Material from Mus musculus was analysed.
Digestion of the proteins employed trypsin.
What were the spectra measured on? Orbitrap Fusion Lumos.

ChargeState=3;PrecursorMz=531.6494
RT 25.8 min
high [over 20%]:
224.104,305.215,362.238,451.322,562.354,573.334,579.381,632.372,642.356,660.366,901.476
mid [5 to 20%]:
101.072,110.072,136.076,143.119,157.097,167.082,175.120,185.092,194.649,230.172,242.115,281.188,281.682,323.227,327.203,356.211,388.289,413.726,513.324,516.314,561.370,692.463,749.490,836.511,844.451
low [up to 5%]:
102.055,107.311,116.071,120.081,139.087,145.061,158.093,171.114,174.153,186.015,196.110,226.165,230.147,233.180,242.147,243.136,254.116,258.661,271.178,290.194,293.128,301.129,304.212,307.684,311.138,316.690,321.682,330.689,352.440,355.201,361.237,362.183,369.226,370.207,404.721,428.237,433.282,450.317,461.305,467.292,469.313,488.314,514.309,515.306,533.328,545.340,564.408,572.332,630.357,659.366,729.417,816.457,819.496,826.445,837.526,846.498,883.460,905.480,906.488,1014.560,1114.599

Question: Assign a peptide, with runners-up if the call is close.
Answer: (tmtpro)-GPGGSPSGLQK(tmtpro) [99%]

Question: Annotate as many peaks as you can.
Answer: 101.072 [Imm-Q]; 143.119 [internal GL-CO]; 145.061 [internal GS]; 157.097 [internal SP-CO]; 167.082 [internal SP-H2O]; 171.114 [internal GL]; 185.092 [internal SP]; 224.104 [internal GSP-H2O]; 226.165 [y1++]; 242.115 [internal GSP]; 281.682 [y2-NH3++]; 290.194 [y2++]; 305.215 [whole tag]; 355.201 [internal PSGL]; 362.238 [b1]; 451.322 [y1]; 467.292 [y6++]; 488.314 [a3]; 516.314 [b3]; 545.340 [a4]; 561.370 [y2-H2O]; 562.354 [y2-NH3]; 573.334 [b4]; 579.381 [y2]; 632.372 [a5]; 642.356 [b5-H2O]; 660.366 [b5]; 692.463 [y3]; 749.490 [y4]; 816.457 [a7]; 819.496 [y5-NH3]; 826.445 [b7-H2O]; 844.451 [b7]; 883.460 [b8-H2O]; 901.476 [b8]; 1014.560 [b9]